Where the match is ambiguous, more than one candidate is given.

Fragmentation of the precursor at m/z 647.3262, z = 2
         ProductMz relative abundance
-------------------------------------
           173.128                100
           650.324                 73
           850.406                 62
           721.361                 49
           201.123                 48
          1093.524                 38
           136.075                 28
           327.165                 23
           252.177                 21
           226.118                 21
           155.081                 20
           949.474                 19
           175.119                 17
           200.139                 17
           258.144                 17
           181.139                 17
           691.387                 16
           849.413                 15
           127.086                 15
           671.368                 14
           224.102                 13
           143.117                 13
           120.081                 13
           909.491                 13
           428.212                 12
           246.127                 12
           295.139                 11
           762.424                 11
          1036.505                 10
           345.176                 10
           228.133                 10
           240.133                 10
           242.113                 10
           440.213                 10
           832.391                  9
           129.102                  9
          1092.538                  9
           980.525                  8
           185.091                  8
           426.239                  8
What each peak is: 175.12 -> y1 +R; 650.32 -> y6; 721.36 -> y7 +A; 850.41 -> y8 +Q[+0.9840]; 949.47 -> y9 +V; 1036.51 -> y10 +S; 1093.52 -> y11 +G; 201.12 -> b2 +SL; 258.14 -> b3 +G; 345.18 -> b4 +S; 832.39 -> y8-H2O; 240.13 -> b3-H2O; 327.17 -> b4-H2O; 173.13 -> a2; 185.09 -> int. PS; 136.08 -> immonium Y
ID: SLGSVQ[+0.9840]APSYGAR
Confidence: 99%
Runners-up: n/a
Mods: deamidation on Q6; Chemical formula: C55H88N16O20; Backbone bonds with an ion: 7 of 12; Protein: Keratin, type I cytoskeletal 18 (KRT18, P05783); Location: 15-27; Taxon: Homo sapiens; Neutral mass: 1292.638 Da; Stretches of unproven order: S1-L2, P8-A12

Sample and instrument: Species of origin: Homo sapiens. Conditions of this sample: material: primary proximal tubular epithelial cells; method: SILAC spike-in (heavy reference), Q Exactive. Peptides were fragmented with HCD.